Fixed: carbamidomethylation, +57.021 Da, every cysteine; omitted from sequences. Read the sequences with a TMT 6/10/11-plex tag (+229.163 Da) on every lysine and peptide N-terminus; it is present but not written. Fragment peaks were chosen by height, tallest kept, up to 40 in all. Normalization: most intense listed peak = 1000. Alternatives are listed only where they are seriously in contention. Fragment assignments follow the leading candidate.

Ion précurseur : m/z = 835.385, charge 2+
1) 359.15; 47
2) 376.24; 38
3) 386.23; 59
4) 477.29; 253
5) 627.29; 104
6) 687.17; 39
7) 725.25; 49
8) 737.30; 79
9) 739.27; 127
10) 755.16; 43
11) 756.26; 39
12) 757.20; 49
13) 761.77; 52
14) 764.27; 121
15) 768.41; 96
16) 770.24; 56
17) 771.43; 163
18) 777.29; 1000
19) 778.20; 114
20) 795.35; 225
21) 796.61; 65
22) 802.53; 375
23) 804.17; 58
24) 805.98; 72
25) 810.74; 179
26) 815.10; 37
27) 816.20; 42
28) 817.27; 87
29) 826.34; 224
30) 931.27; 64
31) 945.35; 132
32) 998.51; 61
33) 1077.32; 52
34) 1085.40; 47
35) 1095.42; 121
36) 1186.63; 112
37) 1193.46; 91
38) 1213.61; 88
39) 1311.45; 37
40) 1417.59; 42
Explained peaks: 376.24 (y1) | 477.29 (y2) | 739.27 (y4) | 998.51 (y7) | 1085.40 (y8) | 1186.63 (y9) | 816.20 (b6) | 931.27 (b7) | 1193.46 (b9) | 359.15 (y1-NH3) | 386.23 (b2-H3PO4) | 1095.42 (b9-H3PO4) | 826.34 (precursor-H2O++)
Best match: S[Phospho]STSGSDFDTK
How sure: toss-up
Other candidates: SS[Phospho]TSGSDFDTK, toss-up
Species: Homo sapiens | Observed mass: 1668.755 Da

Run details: The sample material stems from Homo sapiens. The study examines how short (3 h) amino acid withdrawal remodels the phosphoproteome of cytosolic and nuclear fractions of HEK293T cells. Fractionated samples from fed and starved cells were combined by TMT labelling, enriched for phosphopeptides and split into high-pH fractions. Digested with trypsin. Precursors were fragmented using CID; instrument: Orbitrap Fusion Lumos. The fragment scans are low resolution (about ±0.5 m/z).